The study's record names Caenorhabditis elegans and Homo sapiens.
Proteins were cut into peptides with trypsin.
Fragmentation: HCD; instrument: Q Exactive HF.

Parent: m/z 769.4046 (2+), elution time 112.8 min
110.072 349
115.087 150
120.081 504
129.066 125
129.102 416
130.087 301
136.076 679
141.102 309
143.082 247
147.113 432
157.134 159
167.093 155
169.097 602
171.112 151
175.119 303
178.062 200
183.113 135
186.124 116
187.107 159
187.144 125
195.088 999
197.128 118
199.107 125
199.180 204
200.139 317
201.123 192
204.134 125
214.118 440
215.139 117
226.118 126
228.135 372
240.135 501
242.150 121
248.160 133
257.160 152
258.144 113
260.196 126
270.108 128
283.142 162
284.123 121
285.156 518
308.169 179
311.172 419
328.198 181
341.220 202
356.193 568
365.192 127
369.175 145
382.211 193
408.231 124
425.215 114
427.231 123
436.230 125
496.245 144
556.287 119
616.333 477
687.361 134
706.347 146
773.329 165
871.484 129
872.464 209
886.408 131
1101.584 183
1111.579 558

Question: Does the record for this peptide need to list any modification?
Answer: The answer is no.

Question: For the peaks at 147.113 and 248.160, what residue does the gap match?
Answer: Gap: 101.047 | Match: threonine (T) | Residue mass: 101.048

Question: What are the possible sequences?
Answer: AAAAAAPAAGGAAPAAETK
P(correct): 99%

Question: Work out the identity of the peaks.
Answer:
- 115.087: a2
- 129.102: y1-H2O
- 130.087: y1-NH3
- 143.082: b2
- 147.113: y1
- 186.124: a3
- 214.118: b3
- 240.135: internal-AAP
- 248.160: y2
- 257.160: a4
- 285.156: b4
- 311.172: internal-AAAP
- 328.198: a5
- 356.193: b5
- 369.175: internal-PAAE
- 425.215: internal-PAAGGA
- 427.231: b6
- 556.287: y13(2+)
- 616.333: y6
- 687.361: y7
- 1111.579: y13

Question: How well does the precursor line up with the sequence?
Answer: Computed m/z 769.4021, giving +3.3 ppm error.

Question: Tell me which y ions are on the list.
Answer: y1, y2, y6, y7 and y13.